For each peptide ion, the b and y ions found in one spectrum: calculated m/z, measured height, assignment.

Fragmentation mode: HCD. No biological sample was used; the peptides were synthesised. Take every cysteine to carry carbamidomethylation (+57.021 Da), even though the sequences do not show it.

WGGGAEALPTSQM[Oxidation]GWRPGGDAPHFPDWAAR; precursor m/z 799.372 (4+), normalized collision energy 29
(175.119 13.9) <y1>
(244.108 20.1) <b2>
(301.130 7.9) <b3>
(358.151 7.4) <b4>
(429.188 13.5) <b5>
(431.714 2.7) <y7^2>
(500.243 12.9) <y8^2>
(503.272 25.3) <y4>
(548.770 5.3) <y9^2>
(558.231 11.2) <b6>
(584.288 19.5) <y10^2>
(629.268 14.1) <b7>
(715.352 55.1) <y6>
(742.352 27.2) <b8>
(747.350 10.3) <y14^2>
(752.345 4.4) <y20^3>
(778.355 3.7) <b23^3>
(818.378 100.0) <y22^3>
(825.400 3.7) <y15^2>
(862.421 19.8) <y7>
(879.752 5.0) <y24^3>
(918.440 9.8) <y16^2>
(946.445 4.7) <y26^3>
(1020.468 6.0) <y18^2>
(1167.569 6.5) <y10>
(1227.064 16.9) <y22^2>

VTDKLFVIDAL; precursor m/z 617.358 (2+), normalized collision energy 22
(132.102 15.4) <y1>
(201.123 13.3) <b2>
(203.139 32.5) <y2>
(316.150 1.0) <b3>
(318.166 30.8) <y3>
(402.237 2.2) <b7^2>
(431.250 17.0) <y4>
(444.245 3.8) <b4>
(458.779 5.6) <b8^2>
(516.292 100.0) <b9^2>
(530.318 9.8) <y5>
(551.811 51.9) <b10^2>
(557.329 9.6) <b5>
(567.824 0.5) <y10^2>
(677.387 3.9) <y6>
(704.398 19.8) <b6>
(790.471 0.8) <y7>
(803.466 51.3) <b7>
(916.550 55.7) <b8>
(918.566 1.7) <y8>
(1031.577 43.1) <b9>
(1033.593 11.9) <y9>
(1102.614 25.1) <b10>
(1134.641 3.9) <y10>

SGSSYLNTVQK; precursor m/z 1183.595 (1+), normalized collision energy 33
(145.061 2.2) <b2>
(147.113 6.9) <y1>
(232.093 8.9) <b3>
(275.171 45.5) <y2>
(319.125 9.5) <b4>
(374.240 35.1) <y3>
(475.287 70.6) <y4>
(482.188 47.5) <b5>
(589.330 100.0) <y5>
(595.272 43.4) <b6>
(702.414 51.9) <y6>
(709.315 17.2) <b7>
(810.363 39.9) <b8>
(865.478 15.1) <y7>
(909.431 15.2) <b9>
(952.510 7.7) <y8>
(1037.490 6.8) <b10>
(1039.542 7.2) <y9>
(1096.563 4.2) <y10>

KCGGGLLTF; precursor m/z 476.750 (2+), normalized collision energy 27
(166.086 96.0) <y1>
(267.134 75.7) <y2>
(289.133 2.7) <b2>
(343.686 3.9) <b7^2>
(380.218 1.0) <y3>
(394.210 20.8) <b8^2>
(403.176 1.4) <b4>
(460.197 2.2) <b5>
(573.281 49.0) <b6>
(686.365 100.0) <b7>
(787.413 55.1) <b8>

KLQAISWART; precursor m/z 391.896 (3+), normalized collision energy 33
(120.066 6.8) <y1>
(185.626 2.7) <b3^2>
(221.145 0.4) <b4^2>
(242.186 8.6) <b2>
(267.145 3.9) <y4^2>
(276.167 11.1) <y2>
(310.661 2.1) <y5^2>
(321.203 3.7) <b6^2>
(347.204 100.0) <y3>
(370.245 23.6) <b3>
(441.282 79.7) <b4>
(533.283 56.8) <y4>
(554.366 14.1) <b5>
(620.315 97.5) <y5>
(641.398 3.1) <b6>
(733.399 1.7) <y6>

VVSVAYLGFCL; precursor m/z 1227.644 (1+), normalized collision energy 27
(199.144 8.5) <b2>
(286.176 14.4) <b3>
(292.133 78.7) <y2>
(385.245 14.1) <b4>
(439.201 33.8) <y3>
(456.282 62.5) <b5>
(496.222 24.9) <y4>
(609.307 100.0) <y5>
(619.345 72.4) <b6>
(732.429 42.1) <b7>
(772.370 79.7) <y6>
(789.451 28.5) <b8>
(843.407 28.3) <y7>
(936.519 30.2) <b9>
(942.475 9.4) <y8>
(1096.550 10.4) <b10>

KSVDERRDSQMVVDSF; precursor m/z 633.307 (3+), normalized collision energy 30
(166.086 49.2) <y1>
(253.118 28.1) <y2>
(368.145 2.5) <y3>
(430.230 4.8) <b4>
(493.754 4.4) <b8^2>
(537.270 2.6) <b9^2>
(559.272 2.8) <b5>
(601.300 3.2) <b10^2>
(666.820 19.0) <b11^2>
(716.354 35.8) <b12^2>
(734.846 4.2) <y12^2>
(765.888 31.0) <b13^2>
(823.402 100.0) <b14^2>
(841.894 2.1) <y14^2>
(866.918 35.4) <b15^2>
(885.410 12.3) <y15^2>